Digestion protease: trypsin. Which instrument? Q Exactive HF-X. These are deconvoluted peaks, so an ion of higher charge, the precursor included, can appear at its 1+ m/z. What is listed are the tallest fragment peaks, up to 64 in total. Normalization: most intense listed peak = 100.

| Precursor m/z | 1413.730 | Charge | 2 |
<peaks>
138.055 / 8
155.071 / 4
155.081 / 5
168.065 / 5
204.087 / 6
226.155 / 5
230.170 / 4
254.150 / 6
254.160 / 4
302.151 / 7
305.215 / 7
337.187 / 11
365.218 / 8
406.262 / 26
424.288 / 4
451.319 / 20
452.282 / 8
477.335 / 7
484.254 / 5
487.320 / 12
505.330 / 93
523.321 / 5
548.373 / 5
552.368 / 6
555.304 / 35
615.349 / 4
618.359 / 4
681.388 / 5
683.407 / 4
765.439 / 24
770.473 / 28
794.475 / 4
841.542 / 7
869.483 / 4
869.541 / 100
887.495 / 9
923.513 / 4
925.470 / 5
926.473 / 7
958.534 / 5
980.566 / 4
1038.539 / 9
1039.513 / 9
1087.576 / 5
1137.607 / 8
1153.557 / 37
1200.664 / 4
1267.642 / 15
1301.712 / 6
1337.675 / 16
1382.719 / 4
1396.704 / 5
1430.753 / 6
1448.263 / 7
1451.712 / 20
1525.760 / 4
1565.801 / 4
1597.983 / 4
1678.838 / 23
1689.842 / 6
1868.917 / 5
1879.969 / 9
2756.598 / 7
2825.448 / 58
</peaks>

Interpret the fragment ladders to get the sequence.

The uncharged mass of the precursor at m/z 1413.730 (2+) is 2825.445 Da.

Series: y; read from: C-terminus; start: water plus a proton (19.018):
y1 451.319: +432.301 = K(+304.21)
y2 552.368: +101.049 = T
y3 683.407: +131.039 = M
y5 887.495: +204.088 = tentatively F + G, order unknown
y6 958.534: +71.039 = A
y7 1087.576: +129.042 = E
y8 1200.664: +113.088 = L/I
y9 1301.712: +101.048 = T
y10 1430.753: +129.041 = E
y12 1689.842: +259.089 = tentatively C(+57.02) + V, or M + Q, order unknown
The gap from the last y ion to the whole peptide (MH+) is 1136.61, which corresponds to an unread stretch

b-ion series, N-terminus onward, starting at 1.007 (a proton):
b1 452.282: +451.275 = F with the terminal +304.21
b2 523.321: +71.039 = A
b4 681.388: +158.067 = tentatively A + S, or G + T, order unknown
b5 794.475: +113.087 = L/I
b6 923.513: +129.038 = E
b7 1038.539: +115.026 = D
b8 1137.607: +99.068 = V
b10 1396.704: +259.097 = tentatively C(+57.02) + V, or M + Q, order unknown
b11 1525.760: +129.056 = E
b ion 1868.917: +343.157 = an unread stretch

These singly charged ions give only part of the sequence: [TMTpro]-FA<158.067>LEDV<259.097>ETLEA<204.088>MTK[TMTpro]. L stands for leucine or isoleucine, which have the same mass.

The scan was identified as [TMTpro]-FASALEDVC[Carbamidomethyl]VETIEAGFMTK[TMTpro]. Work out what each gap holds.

158.067: SA, 158.069 by calculation
259.097: C[Carbamidomethyl]V, 259.099 by calculation
204.088: GF, 204.090 by calculation
The peptide's calculated mass is 2825.448 Da.

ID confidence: firm, 99%
Peak identities: 305.215 -> intact tag; 424.288 -> a1; 451.319 -> y1; 452.282 -> b1; 523.321 -> b2; 552.368 -> y2; 681.388 -> b4; 683.407 -> y3; 794.475 -> b5; 869.483 -> y5-H2O; 887.495 -> y5; 923.513 -> b6; 958.534 -> y6; 1038.539 -> b7; 1087.576 -> y7; 1137.607 -> b8; 1200.664 -> y8; 1301.712 -> y9; 1396.704 -> b10; 1430.753 -> y10; 1525.760 -> b11; 1689.842 -> y12; 1868.917 -> b14